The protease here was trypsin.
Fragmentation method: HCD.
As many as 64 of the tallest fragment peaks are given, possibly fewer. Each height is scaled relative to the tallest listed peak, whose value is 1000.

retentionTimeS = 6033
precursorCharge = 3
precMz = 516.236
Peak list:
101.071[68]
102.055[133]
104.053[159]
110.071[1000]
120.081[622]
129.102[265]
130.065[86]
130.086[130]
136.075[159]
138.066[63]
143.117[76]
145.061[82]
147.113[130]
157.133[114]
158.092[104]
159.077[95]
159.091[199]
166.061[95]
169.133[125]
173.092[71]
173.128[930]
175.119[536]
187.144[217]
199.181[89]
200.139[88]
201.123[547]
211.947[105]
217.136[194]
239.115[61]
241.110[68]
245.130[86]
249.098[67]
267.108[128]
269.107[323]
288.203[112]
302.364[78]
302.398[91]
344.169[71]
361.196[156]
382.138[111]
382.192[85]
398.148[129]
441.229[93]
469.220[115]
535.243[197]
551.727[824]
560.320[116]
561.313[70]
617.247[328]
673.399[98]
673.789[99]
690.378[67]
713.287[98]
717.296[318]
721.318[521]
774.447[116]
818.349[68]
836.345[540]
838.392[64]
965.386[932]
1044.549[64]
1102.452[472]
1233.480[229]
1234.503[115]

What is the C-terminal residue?
Arginine, i.e. R.

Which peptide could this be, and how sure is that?
ISIMHEDWC[+71.0371]WR
Confidence: highly likely
Other candidates: -

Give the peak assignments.
102.06 E immonium | 104.05 M immonium | 110.07 H immonium | 158.09 y1-NH3 | 159.09 W immonium | 173.13 a2 | 175.12 y1 | 201.12 b2 | 217.14 int IM-CO | 239.12 int HE-CO | 241.11 int MH-CO | 245.13 int IM | 249.10 int HE-H2O | 267.11 int HE | 269.11 int MH | 344.17 y2-NH3 | 361.20 y2 | 382.14 int HED | 382.19 int IMH | 398.15 int MHE | 469.22 int SIMH | 535.24 y3 | 551.73 y7^2 | 617.25 y8^2 | 673.79 y9^2 | 717.30 y10^2 | 721.32 y4 | 818.35 y5-H2O | 836.35 y5 | 965.39 y6 | 1102.45 y7 | 1233.48 y8 | 1234.50 y8 iso1